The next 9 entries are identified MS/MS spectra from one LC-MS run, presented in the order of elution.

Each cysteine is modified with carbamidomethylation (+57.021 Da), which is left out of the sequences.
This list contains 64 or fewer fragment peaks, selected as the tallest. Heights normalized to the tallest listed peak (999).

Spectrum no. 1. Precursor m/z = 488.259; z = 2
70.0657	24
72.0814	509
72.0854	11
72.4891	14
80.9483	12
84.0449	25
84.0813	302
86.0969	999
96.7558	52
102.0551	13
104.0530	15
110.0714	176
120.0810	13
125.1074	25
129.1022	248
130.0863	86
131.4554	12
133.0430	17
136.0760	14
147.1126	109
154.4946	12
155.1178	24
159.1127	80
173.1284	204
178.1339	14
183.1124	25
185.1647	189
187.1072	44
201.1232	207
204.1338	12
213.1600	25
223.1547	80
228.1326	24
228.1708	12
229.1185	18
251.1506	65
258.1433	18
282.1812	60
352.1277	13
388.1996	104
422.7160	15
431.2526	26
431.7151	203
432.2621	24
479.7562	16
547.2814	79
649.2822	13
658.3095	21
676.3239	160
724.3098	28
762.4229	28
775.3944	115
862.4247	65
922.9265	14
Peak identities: {"y(1)": 147.1126, "y(4)": 547.2814, "y(5)": 676.3239, "y(6)": 775.3944, "y(6)(2+)": 388.1996, "y(7)": 862.4247, "y(7)(2+)": 431.7151, "b(2)": 201.1232, "y(1)-H2O": 129.1022, "y(1)-NH3": 130.0863, "y(2)-H2O": 258.1433, "y(5)-H2O": 658.3095, "b(2)-H2O": 183.1124, "b(3)-H2O": 282.1812, "a(2)": 173.1284, "internal SV-CO": 159.1127, "internal SV": 187.1072, "internal VE": 229.1185, "imm. V": 72.0814, "imm. E-H2O": 84.0449, "imm. K-NH3": 84.0813, "imm. L/I": 86.0969, "imm. E": 102.0551}
Proposed sequence: LSVEDREK (99%)
Modifications: none
Chemical formula: C40H70N12O16
Intensity explained: 78%
Backbone bonds with an ion: 5 of 7
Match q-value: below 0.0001
Observed mass: 974.503 Da
Order not shown by the fragments: D5-E7

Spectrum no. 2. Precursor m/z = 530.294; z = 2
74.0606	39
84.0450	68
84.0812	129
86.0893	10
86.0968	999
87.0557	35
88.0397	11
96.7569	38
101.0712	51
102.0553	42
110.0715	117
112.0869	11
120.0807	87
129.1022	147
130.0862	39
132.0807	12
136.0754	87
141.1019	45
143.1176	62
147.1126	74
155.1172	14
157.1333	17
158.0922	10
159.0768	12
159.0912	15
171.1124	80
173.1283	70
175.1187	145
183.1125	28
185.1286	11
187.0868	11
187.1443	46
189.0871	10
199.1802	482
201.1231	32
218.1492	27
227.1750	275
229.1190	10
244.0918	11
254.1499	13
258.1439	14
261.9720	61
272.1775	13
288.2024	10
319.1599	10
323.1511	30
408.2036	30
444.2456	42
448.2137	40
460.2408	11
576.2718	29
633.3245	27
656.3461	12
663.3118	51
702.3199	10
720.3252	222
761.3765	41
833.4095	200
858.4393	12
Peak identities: {"y(1)": 175.1187, "y(4)": 448.2137, "y(5)": 576.2718, "y(7)": 720.3252, "y(8)": 833.4095, "b(2)": 227.1750, "y(1)-NH3": 158.0922, "y(6)-H2O(2+)": 323.1511, "y(7)-H2O": 702.3199, "y(8)-H2O(2+)": 408.2036, "a(2)": 199.1802, "internal LG-CO": 143.1176, "internal TG": 159.0768, "internal LG": 171.1124, "internal LGS": 258.1439, "imm. T": 74.0606, "imm. Q-NH3": 84.0450, "imm. L/I": 86.0968, "imm. D": 88.0397, "imm. Q": 101.0712, "imm. R-NH3": 112.0869}
Proposed sequence: LLLGSQTGDR (99%)
Modifications: none
Chemical formula: C44H78N14O16
Intensity explained: 66%
Backbone bonds with an ion: 5 of 9
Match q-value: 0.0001
Observed mass: 1058.573 Da
Order not shown by the fragments: G4-S5, T7-D9

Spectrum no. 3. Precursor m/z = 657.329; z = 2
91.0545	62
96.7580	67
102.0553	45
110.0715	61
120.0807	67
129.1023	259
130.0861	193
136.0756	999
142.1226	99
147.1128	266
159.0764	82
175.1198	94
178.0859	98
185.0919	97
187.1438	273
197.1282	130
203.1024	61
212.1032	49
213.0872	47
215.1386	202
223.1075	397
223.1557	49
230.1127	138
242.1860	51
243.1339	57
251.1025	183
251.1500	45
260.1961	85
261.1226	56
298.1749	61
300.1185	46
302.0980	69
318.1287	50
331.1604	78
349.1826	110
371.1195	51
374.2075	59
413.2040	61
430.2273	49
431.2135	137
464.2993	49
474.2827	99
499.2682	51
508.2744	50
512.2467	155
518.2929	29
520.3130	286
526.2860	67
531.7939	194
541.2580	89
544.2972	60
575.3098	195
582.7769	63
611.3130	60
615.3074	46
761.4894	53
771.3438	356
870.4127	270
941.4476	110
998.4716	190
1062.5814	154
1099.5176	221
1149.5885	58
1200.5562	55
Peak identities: {"y(1)": 175.1198, "y(3)": 349.1826, "y(4)": 512.2467, "y(5)": 611.3130, "y(6)": 771.3438, "y(7)": 870.4127, "y(8)": 941.4476, "y(9)": 998.4716, "y(10)": 1099.5176, "y(11)": 1200.5562, "b(2)": 215.1386, "y(10)-H2O(2+)": 541.2580, "b(2)-H2O": 197.1282, "b(3)-H2O": 298.1749, "a(2)": 187.1438, "internal TG": 159.0764, "internal TT-H2O": 185.0919, "internal TT": 203.1024, "internal TGA-H2O": 212.1032, "internal YS-CO": 223.1075, "internal TGA": 230.1127, "internal YS": 251.1025, "internal TTGA": 331.1604, "imm. Y": 136.0756}
Proposed sequence: ITTGAVCVYSSR (99%)
Modifications: only the fixed ones
Chemical formula: C55H92N16O19S
Intensity explained: 55%
Backbone bonds with an ion: 10 of 11
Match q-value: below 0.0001
Observed mass: 1312.643 Da
Order not shown by the fragments: none

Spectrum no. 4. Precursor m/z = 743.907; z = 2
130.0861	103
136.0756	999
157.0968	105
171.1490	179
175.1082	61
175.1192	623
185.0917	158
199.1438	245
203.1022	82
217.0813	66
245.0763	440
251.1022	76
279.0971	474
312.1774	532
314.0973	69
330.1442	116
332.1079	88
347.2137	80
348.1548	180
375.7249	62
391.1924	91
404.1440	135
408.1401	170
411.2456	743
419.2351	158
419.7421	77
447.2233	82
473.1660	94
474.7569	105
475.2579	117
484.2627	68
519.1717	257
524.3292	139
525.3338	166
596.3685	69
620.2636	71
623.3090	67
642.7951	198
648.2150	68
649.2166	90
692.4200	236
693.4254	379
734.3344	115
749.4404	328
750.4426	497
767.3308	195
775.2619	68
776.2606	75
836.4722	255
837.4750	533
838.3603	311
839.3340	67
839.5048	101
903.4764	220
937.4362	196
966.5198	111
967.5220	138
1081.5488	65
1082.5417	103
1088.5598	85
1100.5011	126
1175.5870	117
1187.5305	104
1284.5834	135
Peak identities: {"y(8)": 903.4764, "y(11)": 1088.5598, "y(12)": 1175.5870, "b(2)": 199.1438, "y(1)-NH3": 130.0861, "a(2)": 171.1490}
Proposed sequence: VVLSGGAPLSTETQK (90%)
Modifications: none
Chemical formula: C64H111N17O23
Intensity explained: 8%
Backbone bonds with an ion: 4 of 14
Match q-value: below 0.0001
Observed mass: 1485.799 Da
Order not shown by the fragments: G5-A7, P8-K15
Likely also present: TTPSYVAFNDSER (2+, m/z 743.84): y(1) 175.1192, b(2) 203.1022, y(3) 391.1924, y(5) 620.2636, y(6) 767.3308, y(8) 937.4362, y(9) 1100.5011, y(10) 1187.5305, y(11) 1284.5834

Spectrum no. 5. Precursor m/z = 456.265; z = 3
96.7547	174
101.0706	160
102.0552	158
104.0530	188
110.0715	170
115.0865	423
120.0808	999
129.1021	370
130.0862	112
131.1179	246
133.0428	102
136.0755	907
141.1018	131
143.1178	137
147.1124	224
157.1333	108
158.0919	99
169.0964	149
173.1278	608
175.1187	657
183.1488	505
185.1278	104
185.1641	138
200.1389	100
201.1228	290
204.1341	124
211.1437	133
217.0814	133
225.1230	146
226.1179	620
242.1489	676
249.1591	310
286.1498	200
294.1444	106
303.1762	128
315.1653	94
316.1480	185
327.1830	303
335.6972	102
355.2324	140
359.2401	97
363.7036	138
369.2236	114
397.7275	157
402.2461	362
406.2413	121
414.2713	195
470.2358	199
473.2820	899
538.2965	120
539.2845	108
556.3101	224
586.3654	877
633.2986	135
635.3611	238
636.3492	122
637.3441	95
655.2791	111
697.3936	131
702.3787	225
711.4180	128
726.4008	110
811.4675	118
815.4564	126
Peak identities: {"y(1)": 175.1187, "y(2)": 303.1762, "y(3)": 402.2461, "y(4)": 473.2820, "y(5)": 586.3654, "y(7)(2+)": 406.2413, "b(2)": 242.1489, "b(3)": 355.2324, "b(5)": 556.3101, "y(1)-NH3": 158.0919, "y(2)-NH3": 286.1498, "y(6)-NH3": 697.3936, "y(7)-NH3(2+)": 397.7275, "b(2)-NH3": 225.1230, "b(5)-H2O": 538.2965, "b(5)-NH3": 539.2845, "internal LSN": 315.1653, "imm. Q": 101.0706}
Proposed sequence: LQLSNPQLAVQR (99%)
Modifications: none
Chemical formula: C59H103N19O18
Intensity explained: 34%
Backbone bonds with an ion: 8 of 11
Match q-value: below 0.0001
Observed mass: 1365.773 Da
Order not shown by the fragments: L1-Q2, S4-N5, P6-Q7

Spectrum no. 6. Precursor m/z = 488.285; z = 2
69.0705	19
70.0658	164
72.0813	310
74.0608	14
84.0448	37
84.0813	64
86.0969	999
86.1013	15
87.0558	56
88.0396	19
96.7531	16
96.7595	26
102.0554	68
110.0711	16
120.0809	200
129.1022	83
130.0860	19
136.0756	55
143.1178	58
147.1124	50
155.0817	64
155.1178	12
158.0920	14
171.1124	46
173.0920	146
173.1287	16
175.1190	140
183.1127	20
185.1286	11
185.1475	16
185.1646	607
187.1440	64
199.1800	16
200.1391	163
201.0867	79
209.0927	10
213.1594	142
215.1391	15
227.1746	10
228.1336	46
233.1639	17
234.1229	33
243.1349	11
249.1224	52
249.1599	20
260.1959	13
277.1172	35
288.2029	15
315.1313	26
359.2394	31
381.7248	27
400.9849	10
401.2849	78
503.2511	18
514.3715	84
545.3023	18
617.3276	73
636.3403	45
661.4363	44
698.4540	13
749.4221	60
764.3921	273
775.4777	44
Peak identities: {"y(1)": 175.1190, "y(2)": 288.2029, "y(3)": 401.2849, "y(4)": 514.3715, "y(5)": 661.4363, "y(6)": 775.4777, "b(2)": 201.0867, "b(3)": 315.1313, "y(1)-NH3": 158.0920, "a(2)": 173.0920, "imm. E-H2O": 84.0448, "imm. L/I": 86.0969, "imm. N": 87.0558, "imm. E": 102.0554, "imm. F": 120.0809}
Proposed sequence: AENFIILR (99%)
Modifications: none
Chemical formula: C45H74N12O12
Intensity explained: 41%
Backbone bonds with an ion: 6 of 7
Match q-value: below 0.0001
Observed mass: 974.555 Da
Order not shown by the fragments: A1-E2

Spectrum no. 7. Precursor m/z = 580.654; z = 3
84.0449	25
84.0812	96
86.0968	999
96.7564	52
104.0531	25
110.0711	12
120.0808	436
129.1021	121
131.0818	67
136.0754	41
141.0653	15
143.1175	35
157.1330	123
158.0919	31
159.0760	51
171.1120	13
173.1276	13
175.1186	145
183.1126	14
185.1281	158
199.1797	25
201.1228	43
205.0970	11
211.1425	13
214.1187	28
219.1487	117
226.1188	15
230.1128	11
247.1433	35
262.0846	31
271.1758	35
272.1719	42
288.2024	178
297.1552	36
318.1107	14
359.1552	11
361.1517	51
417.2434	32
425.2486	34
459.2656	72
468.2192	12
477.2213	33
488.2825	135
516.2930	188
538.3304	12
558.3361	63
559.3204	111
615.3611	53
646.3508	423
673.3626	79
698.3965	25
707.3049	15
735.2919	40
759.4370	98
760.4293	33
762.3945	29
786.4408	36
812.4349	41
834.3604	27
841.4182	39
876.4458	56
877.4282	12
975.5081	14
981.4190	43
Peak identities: {"y(1)": 175.1186, "y(4)": 459.2656, "y(5)": 558.3361, "y(6)": 673.3626, "y(7)": 786.4408, "b(3)": 318.1107, "b(9)": 841.4182, "y(1)-NH3": 158.0919, "a(2)": 159.0760, "internal PGA": 226.1188, "internal PGAA": 297.1552, "imm. K-NH3": 84.0812, "imm. L/I": 86.0968, "imm. M": 104.0531}
Proposed sequence: ADMVKPGAAIIDVGINR (90%)
Modifications: none
Chemical formula: C75H130N22O23S
Intensity explained: 35%
Backbone bonds with an ion: 7 of 16
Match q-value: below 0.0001
Observed mass: 1738.940 Da
Order not shown by the fragments: A1-M3, V4-A9, G14-N16

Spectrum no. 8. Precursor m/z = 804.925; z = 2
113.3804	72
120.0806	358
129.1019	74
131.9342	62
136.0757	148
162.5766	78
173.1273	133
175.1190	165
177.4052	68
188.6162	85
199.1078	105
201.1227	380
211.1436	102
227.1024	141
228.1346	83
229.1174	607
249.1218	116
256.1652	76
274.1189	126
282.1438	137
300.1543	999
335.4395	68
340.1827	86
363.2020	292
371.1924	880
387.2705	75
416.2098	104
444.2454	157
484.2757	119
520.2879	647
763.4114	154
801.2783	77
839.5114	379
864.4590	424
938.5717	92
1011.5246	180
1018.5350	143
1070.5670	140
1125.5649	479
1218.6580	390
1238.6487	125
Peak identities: {"y(1)": 175.1190, "y(4)": 520.2879, "y(7)": 763.4114, "y(8)": 864.4590, "y(9)": 1011.5246, "y(10)": 1125.5649, "y(11)": 1238.6487, "b(2)": 229.1174, "b(3)": 300.1543, "b(4)": 371.1924, "b(5)": 484.2757, "b(3)-H2O": 282.1438, "a(2)": 201.1227, "internal PT": 199.1078, "internal IN": 228.1346, "internal FT": 249.1218, "internal LAA": 256.1652, "imm. F": 120.0806}
Proposed sequence: DLAAINFTGSVPTFR (99%)
Modifications: none
Chemical formula: C73H113N19O22
Intensity explained: 66%
Backbone bonds with an ion: 9 of 14
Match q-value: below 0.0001
Observed mass: 1607.835 Da
Order not shown by the fragments: D1-L2, G9-V11, P12-F14

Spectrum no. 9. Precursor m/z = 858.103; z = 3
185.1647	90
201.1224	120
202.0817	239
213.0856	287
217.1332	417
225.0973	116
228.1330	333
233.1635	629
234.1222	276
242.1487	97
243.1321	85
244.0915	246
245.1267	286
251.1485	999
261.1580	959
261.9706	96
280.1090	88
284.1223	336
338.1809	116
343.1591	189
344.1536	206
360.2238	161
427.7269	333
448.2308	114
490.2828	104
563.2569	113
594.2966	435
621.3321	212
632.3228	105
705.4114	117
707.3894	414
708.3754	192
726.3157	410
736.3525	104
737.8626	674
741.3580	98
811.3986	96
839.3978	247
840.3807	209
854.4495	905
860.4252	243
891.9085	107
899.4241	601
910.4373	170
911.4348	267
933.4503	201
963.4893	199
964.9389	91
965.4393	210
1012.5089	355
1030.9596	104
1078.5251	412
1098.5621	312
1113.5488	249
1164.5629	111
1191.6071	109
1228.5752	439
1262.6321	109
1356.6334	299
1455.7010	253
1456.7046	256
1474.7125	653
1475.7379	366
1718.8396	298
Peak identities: {"y(4)": 490.2828, "y(6)": 705.4114, "y(8)": 963.4893, "y(9)": 1078.5251, "y(10)": 1191.6071, "y(11)": 1262.6321, "y(13)": 1474.7125, "y(13)(2+)": 737.8626, "y(14)(2+)": 811.3986, "y(15)": 1718.8396, "y(16)(2+)": 933.4503, "b(2)": 251.1485, "b(3)": 338.1809, "b(5)": 594.2966, "b(6)": 707.3894, "b(7)": 854.4495, "b(7)(2+)": 427.7269, "b(9)": 1098.5621, "y(13)-H2O": 1456.7046, "b(4)-H2O": 448.2308, "internal PDA": 284.1223, "internal SQQ": 344.1536}
Proposed sequence: IHSQQLFPFPDALDEESKETIK (99%)
Modifications: none
Chemical formula: C116H178N28O38
Intensity explained: 42%
Backbone bonds with an ion: 13 of 21
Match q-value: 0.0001
Observed mass: 2571.287 Da
Order not shown by the fragments: I1-H2, P10-D11, S17-K18, E19-K22

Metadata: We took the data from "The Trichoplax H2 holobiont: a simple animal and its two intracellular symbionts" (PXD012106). The sample originates from Trichoplax sp. H2. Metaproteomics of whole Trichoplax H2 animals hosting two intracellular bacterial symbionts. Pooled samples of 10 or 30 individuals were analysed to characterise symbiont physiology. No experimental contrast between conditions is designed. Experimental condition: material: whole animals. Enzyme: trypsin. The peptide ions were fragmented by HCD; the mass spectrometer was Q Exactive.